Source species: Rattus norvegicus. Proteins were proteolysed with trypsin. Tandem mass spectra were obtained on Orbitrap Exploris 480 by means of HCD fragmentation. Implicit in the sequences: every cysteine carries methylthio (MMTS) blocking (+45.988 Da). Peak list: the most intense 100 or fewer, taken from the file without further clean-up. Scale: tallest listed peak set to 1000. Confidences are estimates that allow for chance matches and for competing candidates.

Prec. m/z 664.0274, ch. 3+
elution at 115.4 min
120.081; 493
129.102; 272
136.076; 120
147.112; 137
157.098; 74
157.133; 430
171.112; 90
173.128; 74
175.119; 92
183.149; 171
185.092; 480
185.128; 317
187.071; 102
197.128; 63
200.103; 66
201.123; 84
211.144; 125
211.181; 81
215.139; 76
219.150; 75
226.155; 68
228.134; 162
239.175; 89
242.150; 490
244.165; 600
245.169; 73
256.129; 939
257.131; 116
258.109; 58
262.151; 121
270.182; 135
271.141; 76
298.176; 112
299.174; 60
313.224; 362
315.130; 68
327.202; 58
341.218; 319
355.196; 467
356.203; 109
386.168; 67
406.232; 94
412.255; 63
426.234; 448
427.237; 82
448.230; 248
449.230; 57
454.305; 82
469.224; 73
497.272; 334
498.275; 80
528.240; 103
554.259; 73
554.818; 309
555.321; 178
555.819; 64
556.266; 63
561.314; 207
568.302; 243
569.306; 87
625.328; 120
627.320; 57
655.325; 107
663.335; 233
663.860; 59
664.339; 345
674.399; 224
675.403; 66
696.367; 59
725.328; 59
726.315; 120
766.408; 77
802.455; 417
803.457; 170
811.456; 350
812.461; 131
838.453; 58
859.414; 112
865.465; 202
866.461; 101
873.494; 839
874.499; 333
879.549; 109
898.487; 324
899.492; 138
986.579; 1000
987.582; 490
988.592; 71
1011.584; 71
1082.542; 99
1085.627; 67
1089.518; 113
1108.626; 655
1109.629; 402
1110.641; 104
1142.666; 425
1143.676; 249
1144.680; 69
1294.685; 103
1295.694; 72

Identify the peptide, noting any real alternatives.
#1 [Acetyl]-AAAVAAAGAGEPLSPEELVPK	99%

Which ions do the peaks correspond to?
256.129  b3
1108.626  y10
244.165  y2
185.092  b2
355.196  b4
426.234  b5
1109.629  y10 M+1
811.456  y7
497.272  b6
898.487  y8
554.818  y10++
129.102  y1-H2O
555.321  y10++ M+1
228.134  a3
899.492  y8 M+1
147.112  y1
812.461  y7 M+1
625.328  b8
257.131  b3 M+1
298.176  int PLS
356.203  b4 M+1
1110.641  y10 M+2
1294.685  y12
406.232  y7++
427.237  b5 M+1
498.275  b6 M+1
271.141  int AAAG
157.098  a2
245.169  y2 M+1
1295.694  y12 M+1
226.155  y2-H2O
315.130  int GAGE
200.103  int AAG
555.819  y10++ M+2
696.367  b9
258.109  int AGE
327.202  a4
Further peaks fit a co-eluting peptide: ALGVLAQLIWSR, charge 2, m/z 663.90; its peaks: y1 175.119, b2 185.128, b3 242.150, y2 262.151, b4 341.218, y3 448.230, b5 454.305, y4 561.314, y5 674.399, y6 802.455, y7 873.494, y8 986.579, y10 1142.666